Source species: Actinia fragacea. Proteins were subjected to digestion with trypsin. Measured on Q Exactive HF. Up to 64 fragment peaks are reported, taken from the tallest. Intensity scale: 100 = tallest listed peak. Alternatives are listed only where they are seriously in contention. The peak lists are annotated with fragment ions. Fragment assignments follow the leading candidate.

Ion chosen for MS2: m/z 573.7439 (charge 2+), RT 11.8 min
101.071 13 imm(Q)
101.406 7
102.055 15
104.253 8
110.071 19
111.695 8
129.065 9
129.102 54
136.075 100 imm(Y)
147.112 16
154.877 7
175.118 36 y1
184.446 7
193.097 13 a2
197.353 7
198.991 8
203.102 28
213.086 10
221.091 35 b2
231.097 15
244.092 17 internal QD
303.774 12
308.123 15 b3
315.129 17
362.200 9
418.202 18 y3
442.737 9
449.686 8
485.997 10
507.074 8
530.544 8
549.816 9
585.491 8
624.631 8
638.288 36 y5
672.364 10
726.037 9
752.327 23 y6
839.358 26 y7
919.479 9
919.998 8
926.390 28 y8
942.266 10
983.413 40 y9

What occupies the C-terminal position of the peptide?
R, that is, arginine.

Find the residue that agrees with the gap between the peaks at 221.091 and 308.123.
The two peaks differ by 87.032; this matches serine (S), residue mass 87.032.

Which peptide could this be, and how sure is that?
1. YGSSNGYQDR: 99%

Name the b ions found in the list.
b2 and b3.

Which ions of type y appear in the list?
y1, y3, y5, y6, y7, y8 and y9.

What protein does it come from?
Eukaryotic translation initiation factor 4B-like isoform X1 (LOC116299322, A0A6P8I5I8, Actinia tenebrosa), residues 213 to 222.

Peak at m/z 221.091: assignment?
Assignment for m/z 221.091: b2, i.e. the first 2 residues (YG), charge 1+.